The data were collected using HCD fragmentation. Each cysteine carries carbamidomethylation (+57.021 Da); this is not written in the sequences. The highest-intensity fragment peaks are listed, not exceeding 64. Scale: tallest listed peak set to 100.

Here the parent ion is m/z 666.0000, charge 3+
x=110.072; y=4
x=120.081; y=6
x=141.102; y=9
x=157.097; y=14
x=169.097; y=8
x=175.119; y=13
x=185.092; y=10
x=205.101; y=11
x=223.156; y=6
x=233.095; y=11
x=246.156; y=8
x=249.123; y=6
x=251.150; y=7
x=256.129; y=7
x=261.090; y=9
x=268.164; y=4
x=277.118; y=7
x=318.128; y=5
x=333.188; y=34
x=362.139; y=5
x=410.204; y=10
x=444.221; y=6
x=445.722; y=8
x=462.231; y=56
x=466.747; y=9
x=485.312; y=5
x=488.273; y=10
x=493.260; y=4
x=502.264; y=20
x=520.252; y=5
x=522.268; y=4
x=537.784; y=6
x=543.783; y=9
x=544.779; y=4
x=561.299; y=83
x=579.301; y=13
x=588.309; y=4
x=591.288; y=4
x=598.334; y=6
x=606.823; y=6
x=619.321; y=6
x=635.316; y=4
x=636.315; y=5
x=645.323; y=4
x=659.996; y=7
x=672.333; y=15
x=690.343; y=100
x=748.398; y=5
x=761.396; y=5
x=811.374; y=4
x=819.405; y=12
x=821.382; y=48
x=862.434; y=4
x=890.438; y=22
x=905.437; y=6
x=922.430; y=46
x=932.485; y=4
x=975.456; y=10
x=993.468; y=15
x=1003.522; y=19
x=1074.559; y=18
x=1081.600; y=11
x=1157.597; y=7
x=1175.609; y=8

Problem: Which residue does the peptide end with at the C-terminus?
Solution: That is arginine (R).

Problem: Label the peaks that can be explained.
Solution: 110.072 -> imm. H, 141.102 -> a2, 157.097 -> PS-CO internal, 169.097 -> b2, 175.119 -> y1, 185.092 -> PS internal, 205.101 -> TM-CO internal, 233.095 -> TM internal, 246.156 -> y2, 256.129 -> b3, 261.090 -> ME internal, 333.188 -> y3, 362.139 -> TME internal, 444.221 -> y4-H2O, 445.722 -> b9 2+, 462.231 -> y4, 493.260 -> b10-H2O 2+, 502.264 -> b10 2+, 520.252 -> PSPTH internal, 537.784 -> b11 2+, 544.779 -> y10-H2O 2+, 561.299 -> y5, 579.301 -> b12-H2O 2+, 588.309 -> b12 2+, 591.288 -> b6, 619.321 -> PSPTHV internal, 635.316 -> PTHVAE internal, 659.996 -> parent-H2O 3+, 672.333 -> y6-H2O, 761.396 -> b8, 821.382 -> y7, 890.438 -> b9, 905.437 -> y17-H2O 2+, 922.430 -> y8, 975.456 -> y9-H2O, 993.468 -> y9, 1003.522 -> b10, 1074.559 -> b11, 1157.597 -> b12-H2O, 1175.609 -> b12

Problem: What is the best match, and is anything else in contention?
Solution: APSPTHVAELATMEVESAR, almost certain